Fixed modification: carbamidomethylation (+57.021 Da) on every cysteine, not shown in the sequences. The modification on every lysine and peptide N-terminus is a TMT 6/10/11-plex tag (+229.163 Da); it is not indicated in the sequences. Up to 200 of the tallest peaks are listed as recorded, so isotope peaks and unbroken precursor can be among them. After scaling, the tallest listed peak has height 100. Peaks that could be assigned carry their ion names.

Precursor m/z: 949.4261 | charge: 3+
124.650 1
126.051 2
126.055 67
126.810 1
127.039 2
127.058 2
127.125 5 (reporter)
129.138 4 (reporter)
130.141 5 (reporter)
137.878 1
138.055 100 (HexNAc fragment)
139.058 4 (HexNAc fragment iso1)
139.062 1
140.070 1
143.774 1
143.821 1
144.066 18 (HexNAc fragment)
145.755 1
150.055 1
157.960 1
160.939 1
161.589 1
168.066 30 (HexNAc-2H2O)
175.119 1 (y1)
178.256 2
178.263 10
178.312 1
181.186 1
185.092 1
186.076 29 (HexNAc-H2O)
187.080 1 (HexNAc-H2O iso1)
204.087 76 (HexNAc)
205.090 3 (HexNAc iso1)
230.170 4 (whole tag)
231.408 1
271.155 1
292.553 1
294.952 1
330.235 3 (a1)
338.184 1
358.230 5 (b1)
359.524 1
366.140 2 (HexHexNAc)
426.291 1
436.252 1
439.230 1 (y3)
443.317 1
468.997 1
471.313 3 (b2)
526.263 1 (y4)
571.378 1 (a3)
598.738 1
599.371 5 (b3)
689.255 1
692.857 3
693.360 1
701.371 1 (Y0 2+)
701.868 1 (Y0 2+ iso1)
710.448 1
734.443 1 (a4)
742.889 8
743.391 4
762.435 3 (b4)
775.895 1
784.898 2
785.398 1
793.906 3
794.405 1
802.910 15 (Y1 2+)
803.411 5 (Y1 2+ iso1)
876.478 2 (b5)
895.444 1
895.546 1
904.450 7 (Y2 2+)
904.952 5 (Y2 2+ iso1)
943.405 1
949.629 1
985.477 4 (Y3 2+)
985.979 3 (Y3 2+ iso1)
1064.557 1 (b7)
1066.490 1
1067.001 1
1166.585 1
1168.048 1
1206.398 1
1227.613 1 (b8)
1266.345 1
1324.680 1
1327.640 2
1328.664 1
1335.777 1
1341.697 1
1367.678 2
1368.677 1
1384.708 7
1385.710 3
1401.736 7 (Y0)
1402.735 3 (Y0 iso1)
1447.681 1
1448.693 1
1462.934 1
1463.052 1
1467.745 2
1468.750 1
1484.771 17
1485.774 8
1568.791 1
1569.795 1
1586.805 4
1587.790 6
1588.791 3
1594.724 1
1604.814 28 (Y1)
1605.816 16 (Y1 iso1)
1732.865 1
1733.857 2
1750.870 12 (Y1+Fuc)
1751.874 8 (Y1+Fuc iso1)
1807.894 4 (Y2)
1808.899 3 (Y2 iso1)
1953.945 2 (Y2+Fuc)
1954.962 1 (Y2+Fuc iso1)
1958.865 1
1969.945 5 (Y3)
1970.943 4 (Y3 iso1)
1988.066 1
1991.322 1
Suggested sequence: QLQYN[+1444.5339]STYR 90%
Formula: C115[13C]4H189N20[15N]O58
Error: -0.9 ppm
Protein: Ig lambda chain V-I region BL2-like protein (H671_5g13905, A0A061I3C3)
Residues: 218-226
Order not fixed by the main ion series: none

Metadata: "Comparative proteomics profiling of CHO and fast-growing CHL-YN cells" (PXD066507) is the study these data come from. Sample source (organism): Cricetulus griseus. The sample: tmt channels: CHO-K1-IgG cells, CHL-YN-IgG cells, lung tissue (triplicates); fraction: 23. The proteins had been digested by trypsin. Measured on Orbitrap Fusion Lumos (HCD).